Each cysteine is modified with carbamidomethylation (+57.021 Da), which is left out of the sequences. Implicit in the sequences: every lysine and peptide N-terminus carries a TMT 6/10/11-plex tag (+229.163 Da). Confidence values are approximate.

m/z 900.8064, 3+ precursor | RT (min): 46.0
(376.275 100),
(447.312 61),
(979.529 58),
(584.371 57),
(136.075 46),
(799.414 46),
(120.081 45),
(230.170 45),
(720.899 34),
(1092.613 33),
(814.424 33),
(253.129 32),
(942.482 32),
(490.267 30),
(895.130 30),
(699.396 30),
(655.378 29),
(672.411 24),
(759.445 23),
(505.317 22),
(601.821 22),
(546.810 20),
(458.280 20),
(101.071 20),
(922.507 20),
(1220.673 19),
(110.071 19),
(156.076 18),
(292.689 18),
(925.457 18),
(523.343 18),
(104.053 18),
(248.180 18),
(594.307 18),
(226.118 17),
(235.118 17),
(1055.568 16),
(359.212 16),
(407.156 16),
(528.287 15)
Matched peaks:
immonium Q	101.07
immonium H	110.07
immonium F	120.08
immonium Y	136.08
tag ion	230.17
y3²⁺	292.69
b1	359.21
y1	376.28
int. QYD	407.16
y2	447.31
b2	458.28
y7²⁺	528.29
y3	584.37
y8²⁺	601.82
b4	672.41
y4	699.40
b5	759.45
y5	814.42
precursor-NH3³⁺	895.13
b6	922.51
y6-NH3	925.46
y6	942.48
b7	979.53
y7	1055.57
b8	1092.61
b9	1220.67
Hits:
1) EVLTSYGLQYDFIQDN(+0.98)HAK (99%)
Modifications: deamidation on N16
Calculated monoisotopic mass: 2699.3848 Da
Bonds covered: 16 of 18
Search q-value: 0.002
Precursor neutral mass: 2699.397 Da

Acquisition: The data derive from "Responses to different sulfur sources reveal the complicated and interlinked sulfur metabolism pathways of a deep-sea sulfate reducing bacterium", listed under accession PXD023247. The sample originates from Oceanidesulfovibrio marinus. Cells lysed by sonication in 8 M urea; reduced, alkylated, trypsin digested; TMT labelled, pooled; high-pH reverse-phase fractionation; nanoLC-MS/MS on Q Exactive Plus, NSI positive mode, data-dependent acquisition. Sample conditions: run type: fraction series; strain: CS1; material: cells. Cleavage enzyme: trypsin. Fragmentation was carried out by HCD, with Q Exactive Plus as the instrument.